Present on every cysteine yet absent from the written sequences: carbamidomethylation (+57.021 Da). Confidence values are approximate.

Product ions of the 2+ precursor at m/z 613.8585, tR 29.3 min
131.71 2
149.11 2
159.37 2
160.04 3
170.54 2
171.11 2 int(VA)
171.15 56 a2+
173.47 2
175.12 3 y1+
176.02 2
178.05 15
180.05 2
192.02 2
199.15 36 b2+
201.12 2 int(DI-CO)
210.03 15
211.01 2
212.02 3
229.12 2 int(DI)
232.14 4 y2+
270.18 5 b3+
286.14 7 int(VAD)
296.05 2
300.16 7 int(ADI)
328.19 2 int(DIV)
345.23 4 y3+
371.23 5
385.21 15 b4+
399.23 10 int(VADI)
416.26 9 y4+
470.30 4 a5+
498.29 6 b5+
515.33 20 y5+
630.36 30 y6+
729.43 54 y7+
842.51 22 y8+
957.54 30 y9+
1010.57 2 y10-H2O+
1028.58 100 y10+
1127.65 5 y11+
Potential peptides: {"VVADIVDVALGR": 0.99}
Modifications: none
Chemical formula: C54H95N15O17
Calculated mass: 1225.7030 Da
Precursor error: -0.5 ppm
Cleavages seen: 11 of 11
Protein match: Homoserine dehydrogenase (hom, Q1Q4Z4)
Protein positions: 311-322
Protein's organism: Kuenenia stuttgartiensis
Residues whose order the peaks leave open: none

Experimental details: The origin of the sample is Candidatus Kuenenia stuttgartensis. Sample conditions: run type: fraction series; strain: CSTR1; material: cell extract; extract: size exclusion fraction F18 (0.5 mL); fraction: F18. The sample was digested using trypsin. Instrument used: Orbitrap Fusion. Fragmentation used: HCD.